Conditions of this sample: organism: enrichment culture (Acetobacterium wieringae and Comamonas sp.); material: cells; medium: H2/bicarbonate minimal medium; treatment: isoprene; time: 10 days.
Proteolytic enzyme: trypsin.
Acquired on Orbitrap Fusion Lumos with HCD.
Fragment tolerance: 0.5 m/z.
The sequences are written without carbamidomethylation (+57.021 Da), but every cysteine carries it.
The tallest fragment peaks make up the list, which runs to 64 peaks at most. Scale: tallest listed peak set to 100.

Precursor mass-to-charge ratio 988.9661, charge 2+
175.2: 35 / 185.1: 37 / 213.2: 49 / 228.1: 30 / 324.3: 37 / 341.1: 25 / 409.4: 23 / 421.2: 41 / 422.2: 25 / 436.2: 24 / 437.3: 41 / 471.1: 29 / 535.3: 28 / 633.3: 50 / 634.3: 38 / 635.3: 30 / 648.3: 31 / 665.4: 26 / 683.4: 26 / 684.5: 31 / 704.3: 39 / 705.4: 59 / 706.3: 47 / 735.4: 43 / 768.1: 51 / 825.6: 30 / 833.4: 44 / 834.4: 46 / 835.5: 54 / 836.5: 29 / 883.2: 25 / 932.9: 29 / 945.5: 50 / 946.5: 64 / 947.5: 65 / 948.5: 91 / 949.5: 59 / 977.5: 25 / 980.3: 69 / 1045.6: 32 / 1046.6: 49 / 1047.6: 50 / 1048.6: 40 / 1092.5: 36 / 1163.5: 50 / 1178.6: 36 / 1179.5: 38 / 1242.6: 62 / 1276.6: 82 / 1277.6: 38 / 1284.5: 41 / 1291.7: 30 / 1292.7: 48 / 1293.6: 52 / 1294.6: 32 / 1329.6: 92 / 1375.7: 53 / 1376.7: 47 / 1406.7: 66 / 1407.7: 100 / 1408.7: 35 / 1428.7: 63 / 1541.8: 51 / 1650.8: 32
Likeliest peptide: TSDGQIVLADEISPDTCR
Match probability: 0.99
PTMs: only the fixed ones | Formula: C80H133N23O33S | Error: +1.0 ppm | Bond coverage: 9 of 17 | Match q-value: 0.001
Annotated peaks:
175.2: y1
436.2: y3
648.3: y5
735.4: y6
977.5: y8
1092.5: y9
1163.5: y10
1276.6: y11
1375.7: y12
1242.6: b12
1329.6: b13
1541.8: b15
471.1: b5-H2O
683.4: b7-H2O
980.3: parent-H2O^2
1277.6: y11 iso1
1376.7: y12 iso1